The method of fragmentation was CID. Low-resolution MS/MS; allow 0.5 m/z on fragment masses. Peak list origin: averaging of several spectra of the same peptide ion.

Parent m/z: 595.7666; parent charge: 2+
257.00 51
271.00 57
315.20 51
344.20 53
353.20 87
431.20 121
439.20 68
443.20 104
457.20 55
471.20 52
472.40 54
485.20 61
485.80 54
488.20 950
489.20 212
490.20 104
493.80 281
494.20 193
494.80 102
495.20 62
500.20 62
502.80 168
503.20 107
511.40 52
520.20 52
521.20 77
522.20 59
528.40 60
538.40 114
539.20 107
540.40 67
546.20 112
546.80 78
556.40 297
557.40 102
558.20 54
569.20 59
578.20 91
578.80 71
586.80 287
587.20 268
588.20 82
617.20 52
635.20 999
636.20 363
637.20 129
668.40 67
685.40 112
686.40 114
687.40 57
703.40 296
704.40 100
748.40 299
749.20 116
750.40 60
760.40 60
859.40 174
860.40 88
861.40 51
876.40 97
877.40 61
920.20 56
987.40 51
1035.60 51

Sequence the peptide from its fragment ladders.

The precursor at m/z 595.7666 with charge 2+ has a neutral mass of 1189.519 Da.

y series, C-terminal residue first, counted from water plus a proton (19.018):
y2 271.00: +251.98 = tentatively D + H, order unknown
y 431.20: +160.20 = tentatively C + G, order unknown
y 488.20: +57.00 = G
y 635.20: +147.00 = F
y 748.40: +113.20 = L/I
y 876.40: +128.00 = K/Q
MH+ minus the last y ion: 314.13 = tentatively K/Q + W, order unknown

b fragments, read from the N-terminus, starting with one proton (1.007):
b 315.20: +314.19 = tentatively K/Q + W, order unknown
b 443.20: +128.00 = K/Q
b 556.40: +113.20 = L/I
b 703.40: +147.00 = F
b 760.40: +57.00 = G
b 1035.60: +275.20 = tentatively F + K/Q, or K/Q + M(+15.99), order unknown
Final b -> MH+ less water: 136.92 = H

b 1035.60 plus y 271.00 differs from the neutral mass plus two protons by 115.07 = D

From these steps alone: (314.19 Da)(K/Q)LFG(160.20 Da)DH. Each L may be isoleucine.

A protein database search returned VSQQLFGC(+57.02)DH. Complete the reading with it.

The gap of 314.19 is VSQ, calculated 314.159.
The gap of 160.20 is C(+57.02), calculated 160.031.
Calculated mass 1189.519 Da; observed 1189.519 Da.

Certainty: confident
Peak identities: 635.20 y5 | 488.20 y4 | 636.20 y5+i | 748.40 y6 | 556.40 b5 | 703.40 b6 | 586.80 precursor-18^2 | 489.20 y4+i | 859.40 y7-17 | 502.80 y8^2 | 431.20 y3 | 538.40 b5-18 | 686.40 b6-17 | 685.40 b6-18 | 546.20 y9^2 | 443.20 b4 | 557.40 b5+i | 704.40 b6+i | 876.40 y7 | 860.40 y7-17+i | 877.40 y7+i | 760.40 b7 | 528.40 a5 | 687.40 b6-17+i | 271.00 y2 | 617.20 y5-18 | 987.40 y8-17 | 1035.60 b9 | 315.20 b3